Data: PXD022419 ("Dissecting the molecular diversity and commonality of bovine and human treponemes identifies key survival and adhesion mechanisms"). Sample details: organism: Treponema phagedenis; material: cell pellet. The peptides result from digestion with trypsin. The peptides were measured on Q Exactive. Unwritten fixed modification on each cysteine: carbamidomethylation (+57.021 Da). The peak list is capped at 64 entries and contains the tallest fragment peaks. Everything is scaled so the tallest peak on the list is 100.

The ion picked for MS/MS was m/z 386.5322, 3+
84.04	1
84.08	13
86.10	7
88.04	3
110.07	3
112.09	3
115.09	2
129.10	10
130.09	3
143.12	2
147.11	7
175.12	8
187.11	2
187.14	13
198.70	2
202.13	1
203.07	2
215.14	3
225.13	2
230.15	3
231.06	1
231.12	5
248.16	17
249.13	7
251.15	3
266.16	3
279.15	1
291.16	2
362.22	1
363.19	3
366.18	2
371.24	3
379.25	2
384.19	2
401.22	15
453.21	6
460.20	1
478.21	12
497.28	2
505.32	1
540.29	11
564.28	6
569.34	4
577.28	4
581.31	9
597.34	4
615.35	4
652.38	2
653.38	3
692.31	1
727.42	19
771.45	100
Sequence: KHLSDVDDTK
Posterior probability: 99%
Modified residues: none; Calculated mass: 1156.5724 Da; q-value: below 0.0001; Neutral mass: 1156.575 Da; Stretches of unproven order: K1-H2
Ion assignments: y2+ (248.16) | imm K-NH3 (84.08) | y4+ (478.21) | y1-H2O+ (129.10) | b5+ (581.31) | b2-NH3+ (249.13) | imm L/I (86.10) | y1+ (147.11) | internal HLSD (453.21) | b5-NH3+ (564.28) | y5+ (577.28) | b2+ (266.16) | y3+ (363.19) | y1-NH3+ (130.09) | y2-H2O+ (230.15) | imm H (110.07) | imm D (88.04) | b3+ (379.25) | b5++ (291.16) | b4-NH3++ (225.13) | b3-NH3+ (362.22) | y6+ (692.31) | y4-H2O+ (460.20)